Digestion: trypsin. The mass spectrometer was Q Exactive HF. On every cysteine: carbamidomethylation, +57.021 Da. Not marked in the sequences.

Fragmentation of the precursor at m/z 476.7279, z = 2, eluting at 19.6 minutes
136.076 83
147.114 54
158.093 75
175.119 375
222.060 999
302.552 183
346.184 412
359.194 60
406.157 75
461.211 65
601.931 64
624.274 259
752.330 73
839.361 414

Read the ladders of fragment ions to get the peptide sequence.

The precursor's neutral mass is 951.441 Da, given m/z 476.7279 and charge 2+.

y series, read from the C-terminus, beginning at water plus a proton (19.018):
y1 175.119: +156.101 = R
y3 346.184: +171.065 = maybe G + N; order not shown
y4 461.211: +115.027 = D
y5 624.274: +163.063 = Y
y6 752.330: +128.056 = Q
y7 839.361: +87.031 = S
What remains between the final y ion and the whole peptide (MH+)? 113.09 = L/I

So far the sequence reads LSQYD{171.065}R, with masses in place of the unread parts. L is written for L/I.

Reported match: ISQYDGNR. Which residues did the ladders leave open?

GN accounts for the 171.065 gap (calc. 171.064).
Whole peptide: calculated 951.441 Da, measured 951.441.

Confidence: 99%
Labelled peaks:
839.361: y7
346.184: y3
175.119: y1
624.274: y5
136.076: imm. Y
158.093: y1-NH3
752.330: y6
461.211: y4